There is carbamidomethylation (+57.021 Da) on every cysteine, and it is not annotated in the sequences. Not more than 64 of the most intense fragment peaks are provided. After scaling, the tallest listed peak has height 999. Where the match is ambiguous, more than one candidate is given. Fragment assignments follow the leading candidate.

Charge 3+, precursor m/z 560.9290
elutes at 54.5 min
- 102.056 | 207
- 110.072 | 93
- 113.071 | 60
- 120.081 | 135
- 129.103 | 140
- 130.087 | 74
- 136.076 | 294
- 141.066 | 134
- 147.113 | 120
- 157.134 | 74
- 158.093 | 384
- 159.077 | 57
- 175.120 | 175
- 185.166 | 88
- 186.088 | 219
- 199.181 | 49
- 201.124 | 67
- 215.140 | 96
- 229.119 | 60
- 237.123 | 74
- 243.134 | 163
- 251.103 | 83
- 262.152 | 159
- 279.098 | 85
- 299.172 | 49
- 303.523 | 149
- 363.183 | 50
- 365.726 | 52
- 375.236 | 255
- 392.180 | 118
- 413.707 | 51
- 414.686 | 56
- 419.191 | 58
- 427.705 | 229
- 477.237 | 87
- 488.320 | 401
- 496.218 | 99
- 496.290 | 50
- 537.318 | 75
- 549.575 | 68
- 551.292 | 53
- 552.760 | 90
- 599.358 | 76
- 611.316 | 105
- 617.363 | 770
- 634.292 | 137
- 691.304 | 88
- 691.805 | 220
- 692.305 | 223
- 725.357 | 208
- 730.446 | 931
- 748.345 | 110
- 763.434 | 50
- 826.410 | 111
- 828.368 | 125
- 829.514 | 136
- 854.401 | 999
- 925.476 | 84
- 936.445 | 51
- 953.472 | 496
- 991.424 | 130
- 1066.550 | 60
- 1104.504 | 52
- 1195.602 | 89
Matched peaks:
147.11	y1
691.30	y5
828.37	y6
414.69	y6++
991.42	y7
496.22	y7++
1104.50	y8
552.76	y8++
634.29	y9++
691.81	y10++
748.35	y11++
186.09	b2
299.17	b3
129.10	y1-H2O
130.09	y1-NH3
158.09	a2
392.18	internal IDY
102.06	imm E
110.07	imm H
136.08	imm Y
692.31	y10++ isotope
Candidates, best first:
- NAIDYLYHEWNDK (confidence 0.99)
Formula: C77H105N19O24 | Backbone bonds with an ion: 8 of 12 | Protein match: NAD(P)H-dependent oxidoreductase (KB449_28545, A0ABT6TQ89) | Protein positions: 95-107 | Observed mass: 1679.765 Da | Order taken from the database: N1-A2, E9-D12
Probably co-isolated: RPLEDNEVIEILSR, 3+, precursor 561.64. Ions: y1 175.12, y2 262.15, y3 375.24, y4 488.32, b4 496.29, b5 611.32, y5 617.36, b6 725.36, y6 730.45, y7 829.51, b7 854.40, b8 953.47, b9 1066.55, b10 1195.60

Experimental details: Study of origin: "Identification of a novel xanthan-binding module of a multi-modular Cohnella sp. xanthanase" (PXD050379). Species sampled: Cohnella sp. Recorded for this sample: strain: 56 VKM B-36720; genome: JAZDQE000000000; material: culture supernatant (secretome); extract: in-gel tryptic digest. Proteins were proteolysed with trypsin. The instrument in this experiment was Q Exactive HF; ions were fragmented by HCD.